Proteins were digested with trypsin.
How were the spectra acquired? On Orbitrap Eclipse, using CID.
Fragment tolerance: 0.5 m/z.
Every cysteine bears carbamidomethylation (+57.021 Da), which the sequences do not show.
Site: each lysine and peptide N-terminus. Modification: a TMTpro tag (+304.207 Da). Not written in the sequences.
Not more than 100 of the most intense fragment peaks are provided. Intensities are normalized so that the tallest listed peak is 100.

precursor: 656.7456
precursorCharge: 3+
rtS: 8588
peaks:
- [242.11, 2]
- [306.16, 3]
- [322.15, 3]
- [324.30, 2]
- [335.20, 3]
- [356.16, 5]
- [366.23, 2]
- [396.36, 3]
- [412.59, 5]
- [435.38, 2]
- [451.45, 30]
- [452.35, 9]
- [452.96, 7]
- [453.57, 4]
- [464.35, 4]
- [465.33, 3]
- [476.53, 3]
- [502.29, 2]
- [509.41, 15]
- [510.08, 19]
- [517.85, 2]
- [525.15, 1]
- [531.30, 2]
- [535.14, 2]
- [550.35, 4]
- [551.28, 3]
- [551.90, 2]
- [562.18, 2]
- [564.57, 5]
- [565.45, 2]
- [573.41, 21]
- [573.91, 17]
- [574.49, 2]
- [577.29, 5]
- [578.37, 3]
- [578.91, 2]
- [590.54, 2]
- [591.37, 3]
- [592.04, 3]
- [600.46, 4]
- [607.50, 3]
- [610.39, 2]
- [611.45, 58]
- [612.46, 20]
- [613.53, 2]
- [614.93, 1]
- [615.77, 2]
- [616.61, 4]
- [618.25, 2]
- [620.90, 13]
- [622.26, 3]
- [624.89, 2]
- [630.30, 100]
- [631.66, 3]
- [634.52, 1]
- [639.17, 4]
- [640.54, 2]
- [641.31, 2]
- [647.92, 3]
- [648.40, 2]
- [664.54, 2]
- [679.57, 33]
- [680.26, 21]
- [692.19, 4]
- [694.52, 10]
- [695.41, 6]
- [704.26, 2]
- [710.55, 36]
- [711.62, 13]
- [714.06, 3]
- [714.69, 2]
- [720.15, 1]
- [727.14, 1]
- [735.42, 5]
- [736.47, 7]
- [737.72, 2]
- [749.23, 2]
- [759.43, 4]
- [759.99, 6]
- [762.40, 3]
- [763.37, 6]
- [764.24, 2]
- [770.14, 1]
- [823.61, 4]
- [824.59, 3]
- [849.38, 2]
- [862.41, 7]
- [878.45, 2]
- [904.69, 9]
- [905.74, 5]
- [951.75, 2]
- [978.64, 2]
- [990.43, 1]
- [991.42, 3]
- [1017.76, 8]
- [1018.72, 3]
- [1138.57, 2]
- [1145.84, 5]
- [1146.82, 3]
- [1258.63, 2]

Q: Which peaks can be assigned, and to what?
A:
451.45 y1 +K
611.45 y2 +C
710.55 y3 +V
823.61 y4 +I
476.53 y5++ +Q
694.52 b3 +LLY
904.69 b5 +PL
452.96 b5++
1017.76 b6 +L
509.41 b6++
1145.84 b7 +Q
573.41 b7++
630.30 b8++ +I
679.57 b9++ +V
620.90 b8-H2O++
452.35 y1 isotope
612.46 y2 isotope
695.41 b3 isotope
711.62 y3 isotope
905.74 b5 isotope
1018.72 b6 isotope
1146.82 b7 isotope

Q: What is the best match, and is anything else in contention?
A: LLYPLLQIVCK
Reliability: almost certain, 99%

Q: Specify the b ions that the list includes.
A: b3, b5, b6, b7, b8 and b9.